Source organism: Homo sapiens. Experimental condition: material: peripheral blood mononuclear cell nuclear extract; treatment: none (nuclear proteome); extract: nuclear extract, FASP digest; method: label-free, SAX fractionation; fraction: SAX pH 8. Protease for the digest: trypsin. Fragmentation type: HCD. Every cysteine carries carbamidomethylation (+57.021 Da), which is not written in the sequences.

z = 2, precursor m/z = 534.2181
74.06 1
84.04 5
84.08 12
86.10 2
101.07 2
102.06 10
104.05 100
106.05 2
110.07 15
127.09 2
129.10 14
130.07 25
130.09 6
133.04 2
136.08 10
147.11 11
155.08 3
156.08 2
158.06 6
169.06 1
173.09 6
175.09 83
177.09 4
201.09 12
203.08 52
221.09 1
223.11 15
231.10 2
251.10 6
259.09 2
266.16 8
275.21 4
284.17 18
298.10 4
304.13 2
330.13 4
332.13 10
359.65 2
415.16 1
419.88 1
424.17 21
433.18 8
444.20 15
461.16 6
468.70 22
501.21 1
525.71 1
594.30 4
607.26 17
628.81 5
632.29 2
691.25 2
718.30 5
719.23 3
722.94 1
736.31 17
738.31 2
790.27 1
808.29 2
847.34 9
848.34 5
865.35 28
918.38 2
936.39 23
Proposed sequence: MAEEYCHK (firm, 99%)
PTMs: only the fixed ones
Formula: C44H66N12O15S2
Precursor mass error: +0.4 ppm
Bond coverage: 7 of 7
Stretches of unproven order: none
Peak assignments: 147.11 y1 | 284.17 y2 | 444.20 y3 | 607.26 y4 | 304.13 y4++ | 736.31 y5 | 865.35 y6 | 433.18 y6++ | 936.39 y7 | 468.70 y7++ | 203.08 b2 | 332.13 b3 | 461.16 b4 | 129.10 y1-H2O | 130.09 y1-NH3 | 266.16 y2-H2O | 718.30 y5-H2O | 359.65 y5-H2O++ | 847.34 y6-H2O | 424.17 y6-H2O++ | 918.38 y7-H2O | 175.09 a2 | 173.09 internal AE-CO | 201.09 internal AE | 231.10 internal EE-CO | 259.09 internal EE | 298.10 internal CH | 330.13 internal AEE | 84.04 imm(E-H2O) | 84.08 imm(K-NH3) | 102.06 imm(E) | 104.05 imm(M) | 110.07 imm(H) | 133.04 imm(C(cam)) | 136.08 imm(Y)